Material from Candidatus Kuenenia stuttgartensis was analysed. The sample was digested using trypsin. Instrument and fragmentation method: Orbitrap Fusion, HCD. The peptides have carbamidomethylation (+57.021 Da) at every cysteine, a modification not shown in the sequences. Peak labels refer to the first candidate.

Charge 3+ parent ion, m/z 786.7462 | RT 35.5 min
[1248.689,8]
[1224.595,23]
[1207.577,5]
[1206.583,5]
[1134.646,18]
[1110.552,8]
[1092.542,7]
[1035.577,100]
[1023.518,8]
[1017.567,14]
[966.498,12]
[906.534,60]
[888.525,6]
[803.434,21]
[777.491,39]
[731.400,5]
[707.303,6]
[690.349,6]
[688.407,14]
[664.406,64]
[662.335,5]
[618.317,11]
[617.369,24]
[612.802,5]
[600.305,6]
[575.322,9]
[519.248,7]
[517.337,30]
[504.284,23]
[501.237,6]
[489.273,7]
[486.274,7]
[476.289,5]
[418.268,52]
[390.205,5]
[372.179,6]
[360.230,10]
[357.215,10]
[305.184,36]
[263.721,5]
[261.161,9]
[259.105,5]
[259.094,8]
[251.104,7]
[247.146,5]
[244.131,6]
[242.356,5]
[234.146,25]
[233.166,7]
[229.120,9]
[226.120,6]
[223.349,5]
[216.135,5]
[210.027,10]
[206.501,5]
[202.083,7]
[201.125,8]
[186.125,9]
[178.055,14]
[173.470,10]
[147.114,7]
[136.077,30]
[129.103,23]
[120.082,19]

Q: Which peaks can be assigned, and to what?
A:
147.114 → y1
234.146 → y2
305.184 → y3
418.268 → y4
517.337 → y5
664.406 → y6
777.491 → y7
906.534 → y8
1035.577 → y9
1134.646 → y10
1248.689 → y11
229.120 → b2
357.215 → b3
504.284 → b4
617.369 → b5
688.407 → b6
803.434 → b7
966.498 → b8
1023.518 → b9
1110.552 → b10
1224.595 → b11
612.802 → b11^2
662.335 → b12^2
129.103 → y1-18
216.135 → y2-18
888.525 → y8-18
1017.567 → y9-18
486.274 → b4-18
244.131 → b4-17^2
1092.542 → b10-18
1206.583 → b11-18
1207.577 → b11-17
201.125 → a2
476.289 → a4
202.083 → int. SN
233.166 → int. FI-28
247.146 → int. FV
259.094 → int. EE
259.105 → int. GSN
261.161 → int. FI
360.230 → int. IFV
372.179 → int. EEI
390.205 → int. EIF
489.273 → int. EIFV
519.248 → int. EEIF
120.082 → immonium F
136.077 → immonium Y

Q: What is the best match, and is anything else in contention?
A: {"IDKFIADYGSNVEEIFVLASK": "firm"}

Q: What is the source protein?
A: Glutamate synthase (NADPH) large chain (KsCSTR_24380, Q1Q3W5, Kuenenia stuttgartiensis), residues 425 to 445.